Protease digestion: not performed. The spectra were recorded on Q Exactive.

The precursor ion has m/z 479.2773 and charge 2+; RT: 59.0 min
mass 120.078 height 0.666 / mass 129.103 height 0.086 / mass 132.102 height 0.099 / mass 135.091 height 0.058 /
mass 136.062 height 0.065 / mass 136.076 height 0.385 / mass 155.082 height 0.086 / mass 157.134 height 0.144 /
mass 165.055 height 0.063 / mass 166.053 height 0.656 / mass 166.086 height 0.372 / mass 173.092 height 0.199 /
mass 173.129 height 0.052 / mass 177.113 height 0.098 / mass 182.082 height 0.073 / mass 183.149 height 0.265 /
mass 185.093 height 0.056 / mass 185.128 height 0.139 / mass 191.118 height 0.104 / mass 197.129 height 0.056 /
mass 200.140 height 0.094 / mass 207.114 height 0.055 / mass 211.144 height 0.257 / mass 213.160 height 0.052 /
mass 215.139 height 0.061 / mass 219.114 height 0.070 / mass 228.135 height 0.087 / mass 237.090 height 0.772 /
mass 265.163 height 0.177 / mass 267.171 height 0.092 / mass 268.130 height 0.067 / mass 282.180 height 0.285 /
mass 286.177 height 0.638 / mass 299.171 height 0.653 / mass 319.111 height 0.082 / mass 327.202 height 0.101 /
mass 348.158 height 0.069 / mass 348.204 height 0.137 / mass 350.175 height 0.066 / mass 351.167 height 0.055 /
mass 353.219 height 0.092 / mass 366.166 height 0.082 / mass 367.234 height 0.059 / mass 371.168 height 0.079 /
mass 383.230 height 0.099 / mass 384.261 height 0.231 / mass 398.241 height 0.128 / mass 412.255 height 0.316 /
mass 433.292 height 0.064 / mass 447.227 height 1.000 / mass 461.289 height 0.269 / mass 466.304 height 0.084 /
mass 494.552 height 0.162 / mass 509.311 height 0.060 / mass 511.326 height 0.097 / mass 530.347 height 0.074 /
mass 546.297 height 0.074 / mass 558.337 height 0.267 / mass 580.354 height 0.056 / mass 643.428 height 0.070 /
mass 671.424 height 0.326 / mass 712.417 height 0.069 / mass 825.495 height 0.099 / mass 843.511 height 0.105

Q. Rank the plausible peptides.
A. LANIVPIAM[+15.9949]
Posterior probability: 0.99

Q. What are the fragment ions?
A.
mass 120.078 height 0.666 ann unknown / mass 129.103 height 0.086 ann unknown / mass 132.102 height 0.099 ann unknown / mass 135.091 height 0.058 ann unknown /
mass 136.062 height 0.065 ann unknown / mass 136.076 height 0.385 ann unknown / mass 155.082 height 0.086 ann unknown / mass 157.134 height 0.144 ann a2 /
mass 165.055 height 0.063 ann unknown / mass 166.053 height 0.656 ann y1 / mass 166.086 height 0.372 ann unknown / mass 173.092 height 0.199 ann y2-CH4SO /
mass 173.129 height 0.052 ann unknown / mass 177.113 height 0.098 ann unknown / mass 182.082 height 0.073 ann unknown / mass 183.149 height 0.265 ann unknown /
mass 185.093 height 0.056 ann unknown / mass 185.128 height 0.139 ann b2 / mass 191.118 height 0.104 ann unknown / mass 197.129 height 0.056 ann unknown /
mass 200.140 height 0.094 ann unknown / mass 207.114 height 0.055 ann unknown / mass 211.144 height 0.257 ann unknown / mass 213.160 height 0.052 ann unknown /
mass 215.139 height 0.061 ann unknown / mass 219.114 height 0.070 ann unknown / mass 228.135 height 0.087 ann unknown / mass 237.090 height 0.772 ann y2 /
mass 265.163 height 0.177 ann unknown / mass 267.171 height 0.092 ann unknown / mass 268.130 height 0.067 ann unknown / mass 282.180 height 0.285 ann internal PIA /
mass 286.177 height 0.638 ann y3-CH4SO / mass 299.171 height 0.653 ann b3 / mass 319.111 height 0.082 ann unknown / mass 327.202 height 0.101 ann internal NIV /
mass 348.158 height 0.069 ann unknown / mass 348.204 height 0.137 ann unknown / mass 350.175 height 0.066 ann y3 / mass 351.167 height 0.055 ann unknown /
mass 353.219 height 0.092 ann unknown / mass 366.166 height 0.082 ann unknown / mass 367.234 height 0.059 ann unknown / mass 371.168 height 0.079 ann unknown /
mass 383.230 height 0.099 ann y4-CH4SO / mass 384.261 height 0.231 ann a4 / mass 398.241 height 0.128 ann internal ANIV / mass 412.255 height 0.316 ann b4 /
mass 433.292 height 0.064 ann unknown / mass 447.227 height 1.000 ann y4 / mass 461.289 height 0.269 ann unknown / mass 466.304 height 0.084 ann unknown /
mass 494.552 height 0.162 ann unknown / mass 509.311 height 0.060 ann unknown / mass 511.326 height 0.097 ann b5 / mass 530.347 height 0.074 ann unknown /
mass 546.297 height 0.074 ann y5 / mass 558.337 height 0.267 ann unknown / mass 580.354 height 0.056 ann unknown / mass 643.428 height 0.070 ann unknown /
mass 671.424 height 0.326 ann unknown / mass 712.417 height 0.069 ann unknown / mass 825.495 height 0.099 ann unknown / mass 843.511 height 0.105 ann unknown

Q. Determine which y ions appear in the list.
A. y1, y2, y3, y4 and y5.